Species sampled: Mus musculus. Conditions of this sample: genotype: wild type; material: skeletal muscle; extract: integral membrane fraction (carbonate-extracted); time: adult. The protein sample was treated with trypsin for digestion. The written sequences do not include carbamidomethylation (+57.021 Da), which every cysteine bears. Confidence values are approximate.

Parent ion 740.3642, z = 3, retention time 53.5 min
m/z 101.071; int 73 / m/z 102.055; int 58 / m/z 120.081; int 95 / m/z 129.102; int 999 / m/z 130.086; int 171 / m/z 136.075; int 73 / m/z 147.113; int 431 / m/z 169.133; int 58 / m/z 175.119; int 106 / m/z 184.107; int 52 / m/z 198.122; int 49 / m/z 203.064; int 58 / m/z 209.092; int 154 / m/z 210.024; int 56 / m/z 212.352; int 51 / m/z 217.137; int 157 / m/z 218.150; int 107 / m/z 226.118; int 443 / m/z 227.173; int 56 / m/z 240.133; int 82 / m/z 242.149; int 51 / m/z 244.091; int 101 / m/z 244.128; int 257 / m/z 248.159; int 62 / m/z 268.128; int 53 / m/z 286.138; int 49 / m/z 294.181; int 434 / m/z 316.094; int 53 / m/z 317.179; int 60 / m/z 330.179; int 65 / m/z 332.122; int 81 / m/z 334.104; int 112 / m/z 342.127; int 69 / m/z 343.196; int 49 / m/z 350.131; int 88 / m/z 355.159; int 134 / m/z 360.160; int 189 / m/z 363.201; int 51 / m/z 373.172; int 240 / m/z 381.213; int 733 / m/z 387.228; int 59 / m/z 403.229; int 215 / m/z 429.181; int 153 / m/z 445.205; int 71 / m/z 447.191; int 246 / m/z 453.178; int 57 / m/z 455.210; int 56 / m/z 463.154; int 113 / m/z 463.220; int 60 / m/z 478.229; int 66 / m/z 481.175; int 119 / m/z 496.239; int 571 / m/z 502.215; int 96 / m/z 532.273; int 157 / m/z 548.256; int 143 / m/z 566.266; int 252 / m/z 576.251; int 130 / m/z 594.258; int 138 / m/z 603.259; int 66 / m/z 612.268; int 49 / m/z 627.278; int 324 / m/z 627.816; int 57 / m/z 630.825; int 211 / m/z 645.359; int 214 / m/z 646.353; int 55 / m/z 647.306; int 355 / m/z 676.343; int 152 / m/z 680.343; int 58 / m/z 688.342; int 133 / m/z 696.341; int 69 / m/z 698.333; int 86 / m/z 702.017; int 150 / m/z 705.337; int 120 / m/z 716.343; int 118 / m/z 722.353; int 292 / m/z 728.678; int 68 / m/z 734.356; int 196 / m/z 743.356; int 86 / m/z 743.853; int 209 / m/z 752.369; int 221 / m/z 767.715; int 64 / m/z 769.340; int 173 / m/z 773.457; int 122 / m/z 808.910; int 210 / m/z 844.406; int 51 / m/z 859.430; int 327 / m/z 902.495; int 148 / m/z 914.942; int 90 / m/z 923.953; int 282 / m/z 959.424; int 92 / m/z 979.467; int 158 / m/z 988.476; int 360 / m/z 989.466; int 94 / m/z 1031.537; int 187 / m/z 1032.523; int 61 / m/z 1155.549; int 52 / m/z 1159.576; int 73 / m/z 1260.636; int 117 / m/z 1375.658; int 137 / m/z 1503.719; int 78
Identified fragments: 101.07: immonium Q; 102.06: immonium E; 129.10: y1-18; 130.09: y1-17; 147.11: y1; 218.15: y2; 226.12: b2-18; 242.15: int. IQ; 244.09: int. QD; 244.13: b2; 343.20: int. TIQ; 355.16: b3-18; 373.17: b3; 387.23: y8^2; 403.23: y5; 502.22: b4; 532.27: y6; 603.26: b5; 630.83: y12^2; 645.36: y7; 688.34: y13^2; 698.33: b6-18; 702.02: y19^3; 716.34: b6; 734.36: p-18^3; 743.36: y14-18^2; 743.85: y14-17^2; 752.37: y14^2; 773.46: y8; 808.91: y15^2; 844.41: b7; 859.43: y16^2; 902.50: y9; 914.94: y17-18^2; 923.95: y17^2; 959.42: b8; 979.47: y18-18^2; 988.48: y18^2; 1031.54: y10; 1260.64: y12; 1375.66: y13; 1503.72: y14
Best match: DKEETIQDTQEEKLEGGAAK
Conf.: 99%
Mods: none | Formula: C91H151N25O39 | Error: +4.8 ppm | Bond coverage: 16 of 19 | Observed mass: 2218.071 Da | Order not shown by the fragments: T9-Q10, G16-A18